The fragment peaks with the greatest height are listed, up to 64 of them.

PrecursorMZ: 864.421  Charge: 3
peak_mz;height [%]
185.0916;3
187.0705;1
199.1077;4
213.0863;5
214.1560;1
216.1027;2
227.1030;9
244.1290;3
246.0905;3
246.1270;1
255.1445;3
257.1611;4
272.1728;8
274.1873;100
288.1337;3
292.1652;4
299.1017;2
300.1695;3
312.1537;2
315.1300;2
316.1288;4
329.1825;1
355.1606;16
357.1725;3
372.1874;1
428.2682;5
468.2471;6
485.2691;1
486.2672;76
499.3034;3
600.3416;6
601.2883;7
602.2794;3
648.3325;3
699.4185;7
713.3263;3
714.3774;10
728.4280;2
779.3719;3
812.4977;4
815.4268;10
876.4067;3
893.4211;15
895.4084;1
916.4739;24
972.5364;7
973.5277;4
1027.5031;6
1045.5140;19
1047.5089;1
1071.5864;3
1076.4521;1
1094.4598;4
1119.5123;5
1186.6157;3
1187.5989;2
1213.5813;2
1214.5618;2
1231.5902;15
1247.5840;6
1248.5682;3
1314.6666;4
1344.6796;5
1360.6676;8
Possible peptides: {"YKGLGEMNPEQLWETTLDPDVR": "confident"}
Modified residues: none | Cleavages seen: 14 of 21 | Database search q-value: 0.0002 | Measured neutral mass: 2590.241 Da | Order taken from the database: Y1-K2, G3-E6, P9-E10, P19-D20, V21-R22
Explained peaks:
274.1873,y2
486.2672,y4
916.4739,y8
1045.5140,y9
355.1606,internal PEQ
1231.5902,y10
893.4211,b8
714.3774,y6
815.4268,y7
227.1030,internal PE
1360.6676,b12
601.2883,y5
468.2471,internal PEQL
1247.5840,b11
1027.5031,y9-H2O
1119.5123,b10
213.0863,internal DP
1344.6796,y11
199.1077,internal PE-CO
292.1652,b2
257.1611,y2-NH3
316.1288,internal WE
779.3719,b7
648.3325,b6
185.0916,internal DP-CO
300.1695,internal LW
246.0905,internal MN
288.1337,internal WE-CO
1213.5813,y10-H2O
312.1537,internal PDV
1214.5618,y10-NH3
372.1874,y3-NH3
187.0705,internal GE

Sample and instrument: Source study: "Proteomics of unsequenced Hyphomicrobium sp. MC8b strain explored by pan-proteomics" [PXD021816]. The sample derives from Hyphomicrobium sp. MC8b. Sample conditions: strain: MC8b; material: cells; medium: mineral minimal medium; time: exponential phase; genome: PRJEB40967. Cleaved with trypsin. Note that the instrument was Q Exactive HF.